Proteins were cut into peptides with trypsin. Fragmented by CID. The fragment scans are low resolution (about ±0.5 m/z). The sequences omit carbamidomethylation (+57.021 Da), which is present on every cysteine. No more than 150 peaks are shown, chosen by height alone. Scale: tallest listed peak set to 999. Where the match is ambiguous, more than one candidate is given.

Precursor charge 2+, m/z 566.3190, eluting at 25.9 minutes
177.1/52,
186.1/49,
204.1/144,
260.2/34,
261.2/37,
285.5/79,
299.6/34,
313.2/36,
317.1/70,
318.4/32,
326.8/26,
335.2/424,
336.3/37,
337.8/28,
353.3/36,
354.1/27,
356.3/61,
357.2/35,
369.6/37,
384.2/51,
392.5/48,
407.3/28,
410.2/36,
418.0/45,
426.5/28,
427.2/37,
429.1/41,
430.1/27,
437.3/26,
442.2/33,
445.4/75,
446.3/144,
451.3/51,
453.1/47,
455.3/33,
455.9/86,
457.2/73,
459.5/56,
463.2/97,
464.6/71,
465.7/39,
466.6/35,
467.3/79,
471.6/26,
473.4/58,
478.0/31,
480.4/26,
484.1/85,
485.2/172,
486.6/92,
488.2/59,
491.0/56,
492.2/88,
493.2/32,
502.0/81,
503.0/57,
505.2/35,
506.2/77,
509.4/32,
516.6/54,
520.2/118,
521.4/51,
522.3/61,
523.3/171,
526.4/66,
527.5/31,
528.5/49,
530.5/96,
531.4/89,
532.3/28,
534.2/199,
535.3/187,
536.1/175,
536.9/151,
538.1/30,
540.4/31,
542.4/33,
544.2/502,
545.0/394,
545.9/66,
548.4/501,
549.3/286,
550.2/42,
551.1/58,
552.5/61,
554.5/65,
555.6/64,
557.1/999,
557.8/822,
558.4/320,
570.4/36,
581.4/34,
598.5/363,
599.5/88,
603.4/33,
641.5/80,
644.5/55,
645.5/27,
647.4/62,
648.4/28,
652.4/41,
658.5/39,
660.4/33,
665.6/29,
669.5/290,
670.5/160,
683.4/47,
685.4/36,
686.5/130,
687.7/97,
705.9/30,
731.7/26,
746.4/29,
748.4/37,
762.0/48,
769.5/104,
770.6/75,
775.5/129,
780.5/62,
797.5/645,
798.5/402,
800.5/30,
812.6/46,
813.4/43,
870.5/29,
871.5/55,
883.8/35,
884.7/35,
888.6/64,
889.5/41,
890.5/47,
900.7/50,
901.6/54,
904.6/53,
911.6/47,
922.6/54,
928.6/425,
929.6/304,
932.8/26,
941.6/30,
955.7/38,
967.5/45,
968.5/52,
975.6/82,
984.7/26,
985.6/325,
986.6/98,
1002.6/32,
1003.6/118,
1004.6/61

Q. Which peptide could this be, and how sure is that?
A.
  RGAVTIAQMGK (confidence 99%)

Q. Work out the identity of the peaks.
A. 204.1 y2 +GK, 335.2 y3 +M, 463.2 y4 +Q, 534.2 y5 +A, 647.4 y6 +I, 748.4 y7 +T, 975.6 y10 +GAV, 384.2 b4, 485.2 b5 +T, 598.5 b6 +I, 669.5 b7 +A, 797.5 b8 +Q, 928.6 b9 +M, 985.6 b10 +G, 446.3 y4-NH3, 467.3 b5-H2O, 581.4 b6-NH3, 652.4 b7-NH3, 780.5 b8-NH3, 356.3 a4, 769.5 a8, 557.1 prec-H2O 2+, 599.5 b6 iso1, 648.4 y6 iso1, 670.5 b7 iso1, 798.5 b8 iso1, 929.6 b9 iso1, 986.6 b10 iso1